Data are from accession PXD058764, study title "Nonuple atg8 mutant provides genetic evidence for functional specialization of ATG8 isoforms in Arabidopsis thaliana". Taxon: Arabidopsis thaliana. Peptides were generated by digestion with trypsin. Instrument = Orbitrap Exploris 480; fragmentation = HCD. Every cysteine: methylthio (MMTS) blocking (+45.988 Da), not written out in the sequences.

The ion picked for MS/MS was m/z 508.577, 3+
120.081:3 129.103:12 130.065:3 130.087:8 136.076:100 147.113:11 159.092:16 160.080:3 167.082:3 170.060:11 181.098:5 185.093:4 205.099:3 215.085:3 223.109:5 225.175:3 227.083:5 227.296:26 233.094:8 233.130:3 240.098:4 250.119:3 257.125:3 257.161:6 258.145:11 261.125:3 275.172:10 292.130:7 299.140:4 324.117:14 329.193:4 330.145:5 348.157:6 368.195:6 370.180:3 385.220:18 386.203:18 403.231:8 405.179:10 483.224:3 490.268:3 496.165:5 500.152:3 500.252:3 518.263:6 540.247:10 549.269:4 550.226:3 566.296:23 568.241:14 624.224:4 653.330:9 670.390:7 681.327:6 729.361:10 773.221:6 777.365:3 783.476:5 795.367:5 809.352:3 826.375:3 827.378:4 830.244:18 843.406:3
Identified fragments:
129.103  y1-H2O
130.087  y1-NH3
136.076  imm Y
147.113  y1
167.082  internal PS-H2O
185.093  internal PS
233.130  a2
257.125  internal QQ
257.161  y2-H2O
258.145  y2-NH3
261.125  b2
275.172  y2
292.130  internal YQ
330.145  b3-H2O
348.157  b3
385.220  y3-H2O
386.203  y3-NH3
403.231  y3
405.179  internal PSYG
518.263  internal PSYGL
540.247  a5
549.269  y4-NH3
550.226  b5-H2O
566.296  y4
568.241  b5
653.330  a6
681.327  b6
729.361  y5
777.365  b7-H2O
795.367  b7
826.375  y6-NH3
827.378  y6-NH3 isotope
843.406  y6
Peptide call: YPSYGLNYYQQK (prob. 0.98)
Modifications: none | Monoisotopic mass: 1522.7092 Da | Bond coverage: 9 of 11 | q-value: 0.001 | Observed mass: 1522.709 Da